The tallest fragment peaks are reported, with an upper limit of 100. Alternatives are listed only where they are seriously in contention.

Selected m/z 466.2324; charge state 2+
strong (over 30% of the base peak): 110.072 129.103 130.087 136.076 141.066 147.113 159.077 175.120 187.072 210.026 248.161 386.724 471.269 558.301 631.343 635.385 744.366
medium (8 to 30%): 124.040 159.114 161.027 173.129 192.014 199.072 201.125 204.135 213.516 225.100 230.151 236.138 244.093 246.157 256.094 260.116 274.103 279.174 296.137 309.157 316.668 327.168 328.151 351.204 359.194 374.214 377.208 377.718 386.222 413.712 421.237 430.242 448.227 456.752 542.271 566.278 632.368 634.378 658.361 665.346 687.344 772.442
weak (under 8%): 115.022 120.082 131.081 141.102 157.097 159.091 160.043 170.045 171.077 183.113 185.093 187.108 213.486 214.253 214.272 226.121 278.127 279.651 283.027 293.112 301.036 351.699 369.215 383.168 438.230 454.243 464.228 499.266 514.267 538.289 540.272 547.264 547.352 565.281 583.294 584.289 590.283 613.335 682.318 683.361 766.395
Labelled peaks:
159.077  a2
175.120  y1
187.072  b2
246.157  y2
256.094  b3-H2O
274.103  b3
374.214  y3
542.271  y5-NH3
658.361  y6
Top candidate: EGSVGQQAR
How sure: 90%
Modified residues: none | Chemical formula: C36H62N14O15 | Calculated mass: 930.4519 Da | Error: -1.8 ppm | Explained intensity: 13% | Bonds covered: 5 of 8 | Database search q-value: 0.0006 | Protein match: FHF complex subunit HOOK-interacting protein 1A (fhip1aa, A0AC58JM56) | Measured neutral mass: 930.450 Da | Order not shown by the fragments: E1-G2, V4-Q6
Further peaks fit a co-eluting peptide: GEGESPQAR, charge 2, m/z 465.72; its peaks: b3 244.093, y4 471.269, y5 558.301, y6 687.344, y7 744.366

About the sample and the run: Species sampled: Danio rerio. Sample details: material: gastrointestinal tract. enzyme=trypsin. The peptide ions were fragmented by HCD; the mass spectrometer was Q Exactive HF.